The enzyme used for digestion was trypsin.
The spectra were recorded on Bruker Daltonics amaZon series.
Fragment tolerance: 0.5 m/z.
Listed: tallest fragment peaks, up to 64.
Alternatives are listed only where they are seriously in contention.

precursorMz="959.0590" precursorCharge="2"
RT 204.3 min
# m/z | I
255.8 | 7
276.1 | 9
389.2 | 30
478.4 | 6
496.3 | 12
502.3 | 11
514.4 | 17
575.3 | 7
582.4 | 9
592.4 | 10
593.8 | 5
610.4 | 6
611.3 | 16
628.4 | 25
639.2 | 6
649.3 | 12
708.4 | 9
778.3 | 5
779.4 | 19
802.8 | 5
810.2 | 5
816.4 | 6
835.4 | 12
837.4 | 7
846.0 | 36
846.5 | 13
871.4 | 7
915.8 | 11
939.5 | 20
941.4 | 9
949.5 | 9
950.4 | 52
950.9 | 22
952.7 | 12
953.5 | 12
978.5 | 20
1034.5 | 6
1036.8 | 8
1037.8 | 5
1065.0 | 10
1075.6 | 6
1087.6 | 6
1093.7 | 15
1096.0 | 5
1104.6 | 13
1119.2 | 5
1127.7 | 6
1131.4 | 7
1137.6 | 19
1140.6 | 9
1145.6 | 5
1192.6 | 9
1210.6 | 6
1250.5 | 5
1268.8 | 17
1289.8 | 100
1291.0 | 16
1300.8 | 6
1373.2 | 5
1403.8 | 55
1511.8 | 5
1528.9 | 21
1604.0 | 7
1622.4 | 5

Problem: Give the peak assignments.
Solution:
y2	276.1
y3	389.2
y4	502.3
y5	649.3
y6	778.3
y8	978.5
y9	1093.7
y10	1192.6
y11	1289.8
y12	1403.8
y14	1604.0
y15++	846.0
b5	514.4
b6	628.4
b9	939.5
b12	1268.8
b14	1528.9
y9-H2O	1075.6
b5-H2O	496.3
b6-H2O	610.4
b6-NH3	611.3
b7-NH3	708.4
b14-NH3	1511.8
parent-H2O++	950.4

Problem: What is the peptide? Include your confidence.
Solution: LLSSLNPVDSLEFLLEK, almost certain

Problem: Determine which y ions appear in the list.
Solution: y2, y3, y4, y5, y6, y8, y9, y10, y11, y12, y14 and y15.

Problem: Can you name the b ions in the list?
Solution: b5, b6, b9, b12 and b14.